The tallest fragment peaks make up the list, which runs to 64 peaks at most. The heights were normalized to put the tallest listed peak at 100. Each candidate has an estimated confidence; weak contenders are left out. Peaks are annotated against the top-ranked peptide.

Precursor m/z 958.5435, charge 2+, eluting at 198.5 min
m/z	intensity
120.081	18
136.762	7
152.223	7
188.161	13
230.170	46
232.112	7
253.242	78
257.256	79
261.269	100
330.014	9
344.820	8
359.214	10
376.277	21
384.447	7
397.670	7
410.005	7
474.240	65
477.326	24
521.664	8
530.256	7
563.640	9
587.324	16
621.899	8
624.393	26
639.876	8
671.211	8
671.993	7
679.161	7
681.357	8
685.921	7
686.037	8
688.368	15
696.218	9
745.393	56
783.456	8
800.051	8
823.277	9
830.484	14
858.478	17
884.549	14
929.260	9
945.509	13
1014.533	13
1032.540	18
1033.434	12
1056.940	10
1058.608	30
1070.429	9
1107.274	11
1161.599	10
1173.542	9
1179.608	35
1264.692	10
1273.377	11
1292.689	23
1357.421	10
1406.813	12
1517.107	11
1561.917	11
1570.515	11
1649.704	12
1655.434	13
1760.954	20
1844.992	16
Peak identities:
376.28 → y1
477.33 → y2
624.39 → y3
884.55 → y5
1058.61 → y7
359.21 → b1
474.24 → b2
587.32 → b3
688.37 → b4
745.39 → b5
858.48 → b6
945.51 → b7
1032.54 → b8
1179.61 → b9
1292.69 → b10
1014.53 → b8-H2O
1161.60 → b9-H2O
830.48 → a6
1264.69 → a10
120.08 → imm. F
230.17 → whole tag
Likeliest peptide: [TMT6plex]-EDITGISSFIFTK[TMT6plex] (confident)
Chemical formula: C83[13C]8H144N16[15N]2O26; Mass error: +0.8 ppm; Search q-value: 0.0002

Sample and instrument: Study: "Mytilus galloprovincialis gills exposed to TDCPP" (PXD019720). Organism of origin: Mytilus galloprovincialis. Experimental condition: run type: fraction series; material: gills; mixed conditions: control, solvent control (acetone) and TDCPP 10 µg/L at 7 and 28 days; extract: high pH reversed-phase peptide fraction; fraction: fraction 7. Proteolytic enzyme: trypsin. The mass spectrometer used for acquisition was LTQ Orbitrap Elite.